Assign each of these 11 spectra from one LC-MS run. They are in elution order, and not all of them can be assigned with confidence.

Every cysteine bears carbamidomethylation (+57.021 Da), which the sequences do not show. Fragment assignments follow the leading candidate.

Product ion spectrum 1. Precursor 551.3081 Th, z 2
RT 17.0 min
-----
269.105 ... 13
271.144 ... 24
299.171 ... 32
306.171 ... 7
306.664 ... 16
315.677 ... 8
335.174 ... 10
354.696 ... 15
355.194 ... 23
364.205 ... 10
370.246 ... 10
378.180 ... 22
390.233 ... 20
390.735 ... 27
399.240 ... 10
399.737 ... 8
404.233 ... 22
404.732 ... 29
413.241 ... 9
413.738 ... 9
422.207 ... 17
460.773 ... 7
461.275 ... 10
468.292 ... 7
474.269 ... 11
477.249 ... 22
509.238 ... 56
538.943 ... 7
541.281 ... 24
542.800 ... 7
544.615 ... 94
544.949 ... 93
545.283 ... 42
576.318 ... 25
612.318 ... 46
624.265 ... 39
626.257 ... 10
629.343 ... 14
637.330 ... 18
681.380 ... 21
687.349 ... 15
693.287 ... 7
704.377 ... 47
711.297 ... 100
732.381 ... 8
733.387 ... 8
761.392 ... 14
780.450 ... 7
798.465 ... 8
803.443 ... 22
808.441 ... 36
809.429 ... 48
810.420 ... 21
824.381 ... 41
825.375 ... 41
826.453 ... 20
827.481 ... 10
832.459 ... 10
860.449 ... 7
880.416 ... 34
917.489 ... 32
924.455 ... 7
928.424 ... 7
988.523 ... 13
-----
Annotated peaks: 378.180 is y3 +CAK, 477.249 is y4 +V, 576.318 is y5 +V, 704.377 is y6 +Q, 803.443 is y7 +V, 917.489 is y8 +N, 988.523 is y9 +A, 299.171 is b3 +LAN, 687.349 is y6-NH3, 542.800 is parent-NH3++
Candidate: LANVQVVCAK
Confidence: 99%
Precursor mass error: +0.4 ppm | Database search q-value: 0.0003 | Species: Myxococcus xanthus | Measured neutral mass: 1100.602 Da

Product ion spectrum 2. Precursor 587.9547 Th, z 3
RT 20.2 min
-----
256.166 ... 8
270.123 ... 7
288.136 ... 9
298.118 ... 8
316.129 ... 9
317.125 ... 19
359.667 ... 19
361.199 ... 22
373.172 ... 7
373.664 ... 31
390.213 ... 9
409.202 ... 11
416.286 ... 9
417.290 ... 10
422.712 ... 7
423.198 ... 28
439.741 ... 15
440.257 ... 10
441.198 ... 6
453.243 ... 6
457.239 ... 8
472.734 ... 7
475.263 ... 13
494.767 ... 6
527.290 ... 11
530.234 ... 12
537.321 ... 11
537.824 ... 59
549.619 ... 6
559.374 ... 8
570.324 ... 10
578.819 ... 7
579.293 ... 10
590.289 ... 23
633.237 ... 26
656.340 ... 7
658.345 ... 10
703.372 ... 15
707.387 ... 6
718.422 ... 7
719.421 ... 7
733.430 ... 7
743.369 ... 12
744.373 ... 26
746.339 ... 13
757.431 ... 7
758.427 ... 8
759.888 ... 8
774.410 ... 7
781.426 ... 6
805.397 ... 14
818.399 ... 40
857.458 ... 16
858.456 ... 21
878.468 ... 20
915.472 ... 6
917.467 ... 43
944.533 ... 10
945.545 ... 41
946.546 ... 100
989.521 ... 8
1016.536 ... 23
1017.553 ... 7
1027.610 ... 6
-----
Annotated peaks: 475.263 is y4, 590.289 is y5 +D, 703.372 is y6 +L, 818.399 is y7 +D, 917.467 is y8 +V, 1016.536 is y9 +V, 759.888 is y13++, 633.237 is b5, 317.125 is b5++, 373.664 is b6++ +I, 423.198 is b7++ +V, 472.734 is b8++ +V
Candidate: DQHN[Deamidated]HIVVDLDNVSR
Confidence: 90%
Precursor mass error: -1.1 ppm | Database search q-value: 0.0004 | Species: Myxococcus xanthus | Measured neutral mass: 1760.842 Da

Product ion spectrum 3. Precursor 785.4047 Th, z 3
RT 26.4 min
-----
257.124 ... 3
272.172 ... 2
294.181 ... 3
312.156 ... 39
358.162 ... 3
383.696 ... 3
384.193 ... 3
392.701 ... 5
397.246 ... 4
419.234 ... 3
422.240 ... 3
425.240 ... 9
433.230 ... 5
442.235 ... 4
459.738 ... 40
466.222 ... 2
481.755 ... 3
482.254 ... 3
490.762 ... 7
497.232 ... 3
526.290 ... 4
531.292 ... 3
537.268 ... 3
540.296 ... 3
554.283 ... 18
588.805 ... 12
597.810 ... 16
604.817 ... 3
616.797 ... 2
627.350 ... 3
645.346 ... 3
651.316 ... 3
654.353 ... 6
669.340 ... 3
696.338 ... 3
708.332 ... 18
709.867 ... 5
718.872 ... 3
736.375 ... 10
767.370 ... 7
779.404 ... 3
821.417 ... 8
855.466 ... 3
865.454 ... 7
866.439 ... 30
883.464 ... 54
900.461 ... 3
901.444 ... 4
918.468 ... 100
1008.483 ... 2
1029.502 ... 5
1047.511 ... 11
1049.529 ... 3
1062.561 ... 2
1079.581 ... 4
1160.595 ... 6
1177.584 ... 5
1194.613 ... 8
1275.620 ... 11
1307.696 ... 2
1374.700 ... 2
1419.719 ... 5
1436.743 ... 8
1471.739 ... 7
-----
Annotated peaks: 294.181 is y2 +FK, 422.240 is y3 +Q, 537.268 is y4 +D, 651.316 is y5 +N, 708.332 is y6 +G, 821.417 is y7 +L, 918.468 is y8 +P, 459.738 is y8++, 1047.511 is y9 +E, 1160.595 is y10 +L, 1275.620 is y11 +D, 1374.700 is y12 +V, 1471.739 is y13 +P, 736.375 is y13++, 257.124 is b2 +QQ, 392.701 is b7++, 883.464 is b8 +V, 442.235 is b8++, 490.762 is b9++ +P, 1079.581 is b10 +V, 540.296 is b10++, 1194.613 is b11 +D, 597.810 is b11++, 1307.696 is b12 +L, 654.353 is b12++, 1436.743 is b13 +E, 718.872 is b13++, 900.461 is y8-H2O, 901.444 is y8-NH3, 1029.502 is y9-H2O, 696.338 is b6-NH3, 767.370 is b7-NH3, 383.696 is b7-H2O++, 865.454 is b8-H2O, 866.439 is b8-NH3, 433.230 is b8-H2O++, 481.755 is b9-H2O++, 1062.561 is b10-NH3, 531.292 is b10-H2O++, 1177.584 is b11-NH3, 588.805 is b11-H2O++, 645.346 is b12-H2O++, 1419.719 is b13-NH3, 709.867 is b13-H2O++, 855.466 is a8, 779.404 is parent-H2O+++, 312.156 is PVD internal, 358.162 is DLE internal, 425.240 is PVDL internal, 497.232 is PLGND internal, 554.283 is PVDLE internal, 482.254 is b9-H2O++ isotope
Candidate: QQGQK[Methyl]EAVPVDLEPLGNDQFK
Confidence: 65%
Not ruled out: QQGQKE[Methyl]AVPVDLEPLGNDQFK, probability 20%
The site of the modification is ambiguous.
Species: Myxococcus xanthus | Measured neutral mass: 2353.192 Da

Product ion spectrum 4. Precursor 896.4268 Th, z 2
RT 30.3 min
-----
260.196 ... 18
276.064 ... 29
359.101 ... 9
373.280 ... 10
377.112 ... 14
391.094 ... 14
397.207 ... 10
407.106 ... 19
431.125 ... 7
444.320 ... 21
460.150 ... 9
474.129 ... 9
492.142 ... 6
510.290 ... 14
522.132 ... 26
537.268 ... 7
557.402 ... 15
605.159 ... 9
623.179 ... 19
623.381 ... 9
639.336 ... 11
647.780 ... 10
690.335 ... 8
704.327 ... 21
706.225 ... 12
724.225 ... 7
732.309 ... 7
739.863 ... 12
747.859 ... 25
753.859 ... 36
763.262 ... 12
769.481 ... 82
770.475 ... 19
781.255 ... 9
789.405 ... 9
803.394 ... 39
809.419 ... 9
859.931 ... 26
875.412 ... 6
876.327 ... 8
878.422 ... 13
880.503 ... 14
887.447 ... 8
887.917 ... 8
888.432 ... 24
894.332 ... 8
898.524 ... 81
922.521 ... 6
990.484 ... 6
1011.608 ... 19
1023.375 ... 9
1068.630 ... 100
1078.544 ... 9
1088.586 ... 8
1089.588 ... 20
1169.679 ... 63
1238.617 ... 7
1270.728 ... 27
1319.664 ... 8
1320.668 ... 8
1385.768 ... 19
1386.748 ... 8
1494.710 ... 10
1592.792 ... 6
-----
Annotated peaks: 260.196 is y2 +IK, 373.280 is y3 +L, 444.320 is y4 +A, 557.402 is y5 +I, 769.481 is y7 +PD, 898.524 is y8 +E, 1011.608 is y9 +I, 1068.630 is y10 +G, 1169.679 is y11 +T, 1270.728 is y12 +T, 407.106 is b3 +MDC, 522.132 is b4 +D, 623.179 is b5 +T, 724.225 is b6 +T, 781.255 is b7 +G, 894.332 is b8 +I, 1023.375 is b9 +E, 876.327 is b8-H2O, 887.917 is parent-NH3++, 276.064 is DC internal, 359.101 is CDT-H2O internal, 377.112 is CDT internal, 391.094 is DCD internal, 397.207 is GIEP internal, 492.142 is DCDT internal, 510.290 is PDIAL internal, 623.381 is PDIALI internal
Candidate: MDCDTTGIEPDIALIK
Confidence: 99%
Precursor mass error: -2.2 ppm | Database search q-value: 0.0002 | Species: Myxococcus xanthus | Measured neutral mass: 1790.839 Da

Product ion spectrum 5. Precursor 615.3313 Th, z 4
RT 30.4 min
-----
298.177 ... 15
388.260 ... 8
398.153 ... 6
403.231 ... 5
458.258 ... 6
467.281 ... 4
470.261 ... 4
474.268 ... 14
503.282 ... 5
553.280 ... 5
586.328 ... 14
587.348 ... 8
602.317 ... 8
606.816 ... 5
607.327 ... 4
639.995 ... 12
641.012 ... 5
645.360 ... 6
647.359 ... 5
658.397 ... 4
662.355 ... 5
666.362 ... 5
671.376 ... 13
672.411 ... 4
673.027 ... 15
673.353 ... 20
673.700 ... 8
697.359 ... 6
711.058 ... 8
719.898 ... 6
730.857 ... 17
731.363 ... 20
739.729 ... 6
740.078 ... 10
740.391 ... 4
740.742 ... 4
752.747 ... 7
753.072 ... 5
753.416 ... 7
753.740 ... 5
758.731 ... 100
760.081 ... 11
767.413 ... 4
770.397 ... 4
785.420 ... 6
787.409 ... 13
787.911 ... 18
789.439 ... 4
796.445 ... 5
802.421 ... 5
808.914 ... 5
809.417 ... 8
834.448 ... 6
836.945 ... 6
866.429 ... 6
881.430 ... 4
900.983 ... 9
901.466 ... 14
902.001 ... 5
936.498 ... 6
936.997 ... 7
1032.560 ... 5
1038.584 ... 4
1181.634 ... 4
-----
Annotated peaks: 403.231 is y3 +VER, 474.268 is y4 +A, 587.348 is y5 +L, 658.397 is y6 +A, 901.466 is y9 +AGD, 719.898 is y14++, 639.995 is y19+++, 673.027 is y20+++ +V, 739.729 is y22+++ +SL, 758.731 is y23+++ +G, 936.498 is b20++, 834.448 is b18-H2O++, 936.997 is b20++ isotope
Candidate: ALGSLVLSAADANRVPAGDALAVER + a sodium ion in place of a proton (+21.982 Da) (site open)
Confidence: 40%
Measured neutral mass: 2457.296 Da

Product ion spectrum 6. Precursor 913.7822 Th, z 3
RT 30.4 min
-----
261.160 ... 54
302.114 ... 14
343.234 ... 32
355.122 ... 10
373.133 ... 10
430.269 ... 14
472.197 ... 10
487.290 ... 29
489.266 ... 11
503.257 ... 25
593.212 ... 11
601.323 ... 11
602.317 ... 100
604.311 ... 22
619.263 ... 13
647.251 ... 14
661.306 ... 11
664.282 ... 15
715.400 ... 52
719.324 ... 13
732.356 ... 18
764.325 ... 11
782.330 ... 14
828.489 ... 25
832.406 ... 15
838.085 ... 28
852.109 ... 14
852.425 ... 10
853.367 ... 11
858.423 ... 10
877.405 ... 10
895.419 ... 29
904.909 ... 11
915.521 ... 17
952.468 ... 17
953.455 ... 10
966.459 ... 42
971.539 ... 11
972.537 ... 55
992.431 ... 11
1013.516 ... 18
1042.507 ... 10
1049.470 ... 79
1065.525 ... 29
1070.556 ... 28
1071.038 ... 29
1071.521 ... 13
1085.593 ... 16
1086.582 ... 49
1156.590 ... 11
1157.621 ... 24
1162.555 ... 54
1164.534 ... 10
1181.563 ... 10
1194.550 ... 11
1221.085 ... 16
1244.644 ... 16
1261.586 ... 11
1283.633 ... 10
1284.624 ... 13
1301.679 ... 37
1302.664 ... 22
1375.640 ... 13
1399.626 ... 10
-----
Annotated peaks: 343.234 is y3 +PVK, 430.269 is y4 +S, 487.290 is y5 +G, 602.317 is y6 +N[Deamidated], 715.400 is y7 +I, 828.489 is y8 +L, 915.521 is y9 +S, 972.537 is y10 +G, 1086.582 is y11 +N, 1157.621 is y12 +A, 1244.644 is y13 +S, 1301.679 is y14 +G, 261.160 is b2 +IF, 489.266 is b4 +LD, 732.356 is b7 +GDA, 895.419 is b8 +Y, 966.459 is b9 +A, 1065.525 is b10 +V, 1194.550 is b11 +E, 1284.624 is y14-NH3, 877.405 is b8-H2O, 373.133 is EDQ internal
Candidate: IFLDGDAYAVEDQGSANGSLIN[Deamidated]GSPVK at M+1
Confidence: 90%
Species: Myxococcus xanthus | Measured neutral mass: 2738.325 Da (M+1 peak)

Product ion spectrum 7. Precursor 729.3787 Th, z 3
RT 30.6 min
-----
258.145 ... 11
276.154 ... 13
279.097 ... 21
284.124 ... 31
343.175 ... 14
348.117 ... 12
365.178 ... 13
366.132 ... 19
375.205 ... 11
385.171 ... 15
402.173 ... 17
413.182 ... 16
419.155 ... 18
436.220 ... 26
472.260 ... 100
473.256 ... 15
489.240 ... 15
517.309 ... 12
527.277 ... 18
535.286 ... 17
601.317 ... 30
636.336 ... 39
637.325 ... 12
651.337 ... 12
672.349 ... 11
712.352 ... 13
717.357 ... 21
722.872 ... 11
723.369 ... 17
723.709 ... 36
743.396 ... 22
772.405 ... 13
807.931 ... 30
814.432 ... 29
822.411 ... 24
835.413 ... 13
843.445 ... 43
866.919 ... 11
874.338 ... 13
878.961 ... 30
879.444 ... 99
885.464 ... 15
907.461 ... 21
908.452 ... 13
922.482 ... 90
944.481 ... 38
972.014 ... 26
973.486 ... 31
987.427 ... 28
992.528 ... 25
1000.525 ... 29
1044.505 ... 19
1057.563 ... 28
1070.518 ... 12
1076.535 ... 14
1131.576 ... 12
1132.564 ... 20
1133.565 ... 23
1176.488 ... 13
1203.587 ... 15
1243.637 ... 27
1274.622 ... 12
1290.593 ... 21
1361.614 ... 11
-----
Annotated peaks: none
Candidate: none found
Measured neutral mass: 2185.114 Da

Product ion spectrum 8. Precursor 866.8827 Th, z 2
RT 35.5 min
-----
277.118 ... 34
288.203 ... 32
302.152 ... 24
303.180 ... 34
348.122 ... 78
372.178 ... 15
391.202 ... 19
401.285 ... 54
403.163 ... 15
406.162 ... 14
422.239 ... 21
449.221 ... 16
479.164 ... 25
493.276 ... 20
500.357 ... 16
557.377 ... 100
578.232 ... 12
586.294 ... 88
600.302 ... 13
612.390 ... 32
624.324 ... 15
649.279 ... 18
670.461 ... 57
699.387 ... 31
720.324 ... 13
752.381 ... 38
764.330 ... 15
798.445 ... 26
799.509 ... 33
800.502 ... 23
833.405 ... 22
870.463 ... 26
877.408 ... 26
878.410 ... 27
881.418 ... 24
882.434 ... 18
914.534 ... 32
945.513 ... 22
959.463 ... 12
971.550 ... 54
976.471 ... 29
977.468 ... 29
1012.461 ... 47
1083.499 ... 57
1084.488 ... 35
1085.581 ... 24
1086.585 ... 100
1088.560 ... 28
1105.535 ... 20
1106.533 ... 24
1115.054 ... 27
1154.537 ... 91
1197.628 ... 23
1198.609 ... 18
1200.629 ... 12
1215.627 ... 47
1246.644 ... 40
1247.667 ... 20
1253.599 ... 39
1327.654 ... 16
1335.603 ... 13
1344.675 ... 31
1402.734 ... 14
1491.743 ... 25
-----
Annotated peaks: 422.239 is y3 +FQK, 493.276 is y4 +A, 624.324 is y5 +M, 752.381 is y7 +GA, 881.418 is y8 +E, 1012.461 is y9 +M, 1083.499 is y10 +A, 1154.537 is y11 +A, 1253.599 is y12 +V, 348.122 is b3 +TDM, 479.164 is b4 +M, 578.232 is b5 +V, 649.279 is b6 +A, 302.152 is MVA internal, 403.163 is AAME internal
Candidate: TDMMVAAMEGAMAFQK at M+1
Confidence: 99%
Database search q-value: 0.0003 | Species: Myxococcus xanthus | Measured neutral mass: 1731.751 Da (M+1 peak)

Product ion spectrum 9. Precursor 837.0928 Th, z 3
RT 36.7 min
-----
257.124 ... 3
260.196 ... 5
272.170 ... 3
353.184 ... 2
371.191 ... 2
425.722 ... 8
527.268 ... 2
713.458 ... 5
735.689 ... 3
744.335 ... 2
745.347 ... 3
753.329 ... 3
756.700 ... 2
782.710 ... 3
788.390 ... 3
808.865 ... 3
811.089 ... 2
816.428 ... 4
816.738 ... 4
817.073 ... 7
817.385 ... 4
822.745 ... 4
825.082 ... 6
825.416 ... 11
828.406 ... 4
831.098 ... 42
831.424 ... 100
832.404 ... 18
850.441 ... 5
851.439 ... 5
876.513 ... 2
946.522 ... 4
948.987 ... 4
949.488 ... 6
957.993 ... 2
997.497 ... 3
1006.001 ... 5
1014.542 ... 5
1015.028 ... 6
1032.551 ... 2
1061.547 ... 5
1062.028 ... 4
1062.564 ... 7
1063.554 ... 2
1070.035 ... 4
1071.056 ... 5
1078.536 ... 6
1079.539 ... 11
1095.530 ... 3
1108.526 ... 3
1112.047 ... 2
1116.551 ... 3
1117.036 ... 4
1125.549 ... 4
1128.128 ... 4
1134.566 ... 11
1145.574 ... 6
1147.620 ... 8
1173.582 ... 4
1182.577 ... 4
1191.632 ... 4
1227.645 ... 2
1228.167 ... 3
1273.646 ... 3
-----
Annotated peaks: 260.196 is y2 +IK, 713.458 is y7, 876.513 is y8 +Y, 948.987 is y16++, 1006.001 is y17++ +N, 1070.035 is y18++ +Q, 1134.566 is y19++ +E, 371.191 is b3 +QIE, 817.385 is b13++, 1125.549 is b19++, 997.497 is y17-NH3++, 1061.547 is y18-NH3++, 1182.577 is y20-NH3++, 353.184 is b3-H2O, 808.865 is b13-NH3++, 1116.551 is b19-H2O++, 1117.036 is b19-NH3++, 1173.582 is b20-NH3++, 831.098 is parent-H2O+++, 831.424 is parent-NH3+++, 949.488 is y16++ isotope
Candidate: QIEQNPWTLLEDKYPIGSVIK with a calcium ion in place of two protons (+37.947 Da); the site is not settled
Confidence: 40%
Measured neutral mass: 2508.257 Da

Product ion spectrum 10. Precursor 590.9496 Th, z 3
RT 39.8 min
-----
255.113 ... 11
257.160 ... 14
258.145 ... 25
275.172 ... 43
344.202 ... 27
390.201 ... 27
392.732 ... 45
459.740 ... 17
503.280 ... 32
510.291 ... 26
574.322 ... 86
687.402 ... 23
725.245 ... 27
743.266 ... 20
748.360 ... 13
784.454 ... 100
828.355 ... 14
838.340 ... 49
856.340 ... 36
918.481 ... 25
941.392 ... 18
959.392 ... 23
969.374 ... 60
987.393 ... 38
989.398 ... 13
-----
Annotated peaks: 275.172 is y2 +QK, 390.201 is y3 +D, 503.280 is y4 +L, 574.322 is y5 +A, 687.402 is y6 +L, 344.202 is y6++, 784.454 is y7 +P, 392.732 is y7++, 743.266 is b5, 856.340 is b6 +L, 987.393 is b7 +M, 257.160 is y2-H2O, 258.145 is y2-NH3, 725.245 is b5-H2O, 838.340 is b6-H2O, 969.374 is b7-H2O, 828.355 is a6, 959.392 is a7, 510.291 is PLALD internal
Candidate: EFEWELMPLALDQK plus a sodium ion in place of a proton (+21.982 Da), site not determined
Confidence: 90%
Species: Myxococcus xanthus | Measured neutral mass: 1769.827 Da

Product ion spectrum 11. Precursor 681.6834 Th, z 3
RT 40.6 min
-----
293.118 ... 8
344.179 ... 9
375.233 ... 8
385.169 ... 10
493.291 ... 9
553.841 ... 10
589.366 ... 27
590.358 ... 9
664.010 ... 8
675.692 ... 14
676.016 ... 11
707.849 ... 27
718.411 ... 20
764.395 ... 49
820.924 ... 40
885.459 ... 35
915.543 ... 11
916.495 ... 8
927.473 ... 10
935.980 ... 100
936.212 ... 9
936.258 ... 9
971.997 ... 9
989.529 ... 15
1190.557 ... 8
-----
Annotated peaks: 375.233 is y3 +LSR, 589.366 is y5 +TL, 718.411 is y6 +E, 707.849 is y12++, 764.395 is y13++ +I, 820.924 is y14++ +L, 935.980 is y16++ +TE, 885.459 is b8, 927.473 is y16-NH3++, 385.169 is b4-H2O, 675.692 is parent-H2O+++, 676.016 is parent-NH3+++, 344.179 is TEL internal
Candidate: TATELIQQFGDVETLLSR and a sodium ion in place of a proton (+21.982 Da), position not fixed by the fragments
Confidence: 40%
Measured neutral mass: 2042.028 Da

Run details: Biological source: Myxococcus xanthus DK 1622. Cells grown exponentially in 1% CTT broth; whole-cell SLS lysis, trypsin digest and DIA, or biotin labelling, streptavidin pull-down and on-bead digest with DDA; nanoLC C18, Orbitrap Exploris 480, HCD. Sample conditions: strain: DK1622 background; material: cells. The proteins were cleaved with trypsin. Spectra were recorded on Orbitrap Exploris 480 using HCD fragmentation.